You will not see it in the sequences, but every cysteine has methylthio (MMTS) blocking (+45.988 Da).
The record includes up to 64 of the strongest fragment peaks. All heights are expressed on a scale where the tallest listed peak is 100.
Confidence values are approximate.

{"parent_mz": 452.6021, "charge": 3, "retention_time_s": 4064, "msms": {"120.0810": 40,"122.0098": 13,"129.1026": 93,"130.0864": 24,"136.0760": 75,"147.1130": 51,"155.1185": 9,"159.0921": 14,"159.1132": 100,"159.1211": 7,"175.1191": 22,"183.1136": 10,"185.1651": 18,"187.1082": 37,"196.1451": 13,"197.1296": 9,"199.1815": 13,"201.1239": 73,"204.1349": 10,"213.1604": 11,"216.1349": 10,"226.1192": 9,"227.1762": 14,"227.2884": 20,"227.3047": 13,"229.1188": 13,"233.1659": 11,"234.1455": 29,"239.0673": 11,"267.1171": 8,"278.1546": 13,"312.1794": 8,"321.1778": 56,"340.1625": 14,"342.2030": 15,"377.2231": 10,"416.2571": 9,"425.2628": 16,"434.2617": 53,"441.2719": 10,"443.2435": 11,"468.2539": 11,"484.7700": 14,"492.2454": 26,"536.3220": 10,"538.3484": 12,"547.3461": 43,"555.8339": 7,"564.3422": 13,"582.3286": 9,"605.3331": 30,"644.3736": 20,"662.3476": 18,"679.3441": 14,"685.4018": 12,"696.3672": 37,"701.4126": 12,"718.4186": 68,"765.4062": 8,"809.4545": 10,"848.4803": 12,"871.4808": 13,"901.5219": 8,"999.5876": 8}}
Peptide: DLKPQNLLLSSK (secure, 99%)
Modified residues: none | Formula: C60H106N16O19 | Monoisotopic mass: 1354.7820 Da | Explained intensity: 40% | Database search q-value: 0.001
Peaks accounted for: y1+ (147.1130) | y2+ (234.1455) | y3+ (321.1778) | y4+ (434.2617) | y5+ (547.3461) | y9+ (999.5876) | y10++ (564.3422) | b2+ (229.1188) | b5+ (582.3286) | b6+ (696.3672) | b7+ (809.4545) | y1-H2O+ (129.1026) | y1-NH3+ (130.0864) | y2-H2O+ (216.1349) | y10-NH3++ (555.8339) | b6-NH3+ (679.3441) | a2+ (201.1239) | internal-PQN (340.1625) | internal-KPQN (468.2539)

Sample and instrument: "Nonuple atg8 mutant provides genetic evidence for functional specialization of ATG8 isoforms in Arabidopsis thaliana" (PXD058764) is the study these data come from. Organism: Arabidopsis thaliana. Sample conditions: strain: Col-0; material: seedlings, 7-day-old; extract: streptavidin pull-down of biotinylated proteins, on-bead trypsin digest. Digest: trypsin. Peptides were fragmented with HCD and the spectra were recorded on Orbitrap Exploris 480.